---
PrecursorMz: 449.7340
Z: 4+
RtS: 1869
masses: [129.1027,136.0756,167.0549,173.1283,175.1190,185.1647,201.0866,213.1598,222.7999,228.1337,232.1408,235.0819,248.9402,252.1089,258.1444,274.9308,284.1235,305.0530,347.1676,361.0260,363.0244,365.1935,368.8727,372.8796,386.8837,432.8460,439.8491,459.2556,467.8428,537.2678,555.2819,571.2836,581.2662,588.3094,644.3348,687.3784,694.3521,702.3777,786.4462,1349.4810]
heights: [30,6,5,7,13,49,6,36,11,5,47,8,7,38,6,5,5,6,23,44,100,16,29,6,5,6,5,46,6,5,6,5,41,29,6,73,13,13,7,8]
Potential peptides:
* NHLTDLAETVKDPSQK 90%
Theoretical neutral mass: 1794.9112 Da | Intensity explained: 27% | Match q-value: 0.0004 | Observed mass: 1794.907 Da | Residues whose order the peaks leave open: N1-H2, T4-D5, A7-V10, K11-D12, P13-K16
Peaks accounted for: y1-H2O = 129.1027, b2-NH3 = 235.0819, b2 = 252.1089, y2-NH3 = 258.1444, b3 = 365.1935, y4 = 459.2556, b5 = 581.2662, b6 = 694.3521, y6 = 702.3777

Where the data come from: The sample was obtained from Sordaria macrospora. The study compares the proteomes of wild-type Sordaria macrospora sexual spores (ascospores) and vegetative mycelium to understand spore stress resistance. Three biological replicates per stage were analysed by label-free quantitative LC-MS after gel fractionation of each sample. Recorded for this sample: genotype: wild type; medium: SWG medium. enzyme=trypsin. Precursors were fragmented using HCD; instrument: Q Exactive HF.